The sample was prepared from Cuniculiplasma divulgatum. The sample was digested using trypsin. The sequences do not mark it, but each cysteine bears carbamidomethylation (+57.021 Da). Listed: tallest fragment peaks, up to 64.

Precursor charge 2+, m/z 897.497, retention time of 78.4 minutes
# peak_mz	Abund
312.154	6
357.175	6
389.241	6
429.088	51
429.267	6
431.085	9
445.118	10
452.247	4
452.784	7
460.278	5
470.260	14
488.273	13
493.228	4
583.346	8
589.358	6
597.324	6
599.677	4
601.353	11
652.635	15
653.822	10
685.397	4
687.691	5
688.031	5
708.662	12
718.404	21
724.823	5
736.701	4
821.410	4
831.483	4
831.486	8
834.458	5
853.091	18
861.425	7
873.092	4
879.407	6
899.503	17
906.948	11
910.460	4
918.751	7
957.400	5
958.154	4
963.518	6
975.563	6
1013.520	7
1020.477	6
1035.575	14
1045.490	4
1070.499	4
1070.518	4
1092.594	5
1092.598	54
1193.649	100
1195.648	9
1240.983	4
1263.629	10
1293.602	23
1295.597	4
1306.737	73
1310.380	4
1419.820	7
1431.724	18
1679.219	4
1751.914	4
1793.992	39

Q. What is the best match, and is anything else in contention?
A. TATTLITGGFIESIIEK
Chance of being right: 99%

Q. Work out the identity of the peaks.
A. {"y3": 389.24, "y5": 589.36, "y6": 718.40, "y7": 831.48, "y9": 1035.58, "y10": 1092.59, "y11": 1193.65, "y11^2+": 597.32, "y12": 1306.74, "y13": 1419.82, "b5": 488.27, "b6": 601.35, "b10": 963.52, "b4-H2O": 357.18, "b5-H2O": 470.26, "b6-H2O": 583.35, "a5": 460.28, "p": 1793.99}

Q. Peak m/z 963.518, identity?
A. Ion: b10. m/z: 963.518. Corresponds to the first 10 residues (TATTLITGGF), charge 1+.

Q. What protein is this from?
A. FeS assembly protein SufD (CPM_0642, A0A1N5TRT7), residues 368 to 384.

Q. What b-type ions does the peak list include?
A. b5, b6 and b10.